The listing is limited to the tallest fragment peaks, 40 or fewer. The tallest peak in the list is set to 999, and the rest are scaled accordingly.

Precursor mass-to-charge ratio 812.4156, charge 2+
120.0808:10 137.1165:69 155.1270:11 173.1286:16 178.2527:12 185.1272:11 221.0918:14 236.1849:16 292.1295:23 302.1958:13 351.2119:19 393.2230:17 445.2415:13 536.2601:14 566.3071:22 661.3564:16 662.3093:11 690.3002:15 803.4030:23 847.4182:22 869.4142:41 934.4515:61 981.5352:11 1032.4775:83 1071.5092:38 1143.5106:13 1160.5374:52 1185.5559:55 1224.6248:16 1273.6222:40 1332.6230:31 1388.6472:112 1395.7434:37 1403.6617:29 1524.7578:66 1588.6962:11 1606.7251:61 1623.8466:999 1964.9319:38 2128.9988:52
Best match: VK[Label:13C(6)15N(2)]DLQYSTDYTFK[Label:13C(6)15N(2)] (prob. 0.99)
Mods: a heavy SILAC label on K2 and a heavy SILAC label on K13 | Intensity explained: 71% | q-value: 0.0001 | Protein match: Receptor-type tyrosine-protein phosphatase C (PTPRC, P08575) | Residues: 541-553 | Protein's organism: Homo sapiens | Neutral mass: 1622.817 Da | Residues the ladder does not order: S7-D9, Y10-T11
Annotation: 120.0808 = immonium F, 137.1165 = y1-H2O, 155.1270 = y1, 236.1849 = b2, 302.1958 = y2, 351.2119 = b3, 566.3071 = y4, 869.4142 = y7, 1032.4775 = y8, 1143.5106 = y9-NH3, 1160.5374 = y9, 1273.6222 = y10, 1388.6472 = y11, 1524.7578 = y12, 1623.8466 = prec

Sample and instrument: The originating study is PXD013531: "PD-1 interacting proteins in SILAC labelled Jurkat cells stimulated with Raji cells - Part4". The sample was obtained from Homo sapiens. The sample: strain: Jurkat T cells with heavy-labelled Raji B cells; material: PD-1-OST affinity-purified complexes from cell lysate; extract: Strep-Tactin affinity purification. Proteins were proteolysed with trypsin. Recorded on Orbitrap Fusion Lumos. Fragments with a clear isotope pattern were recalculated as singly charged ions.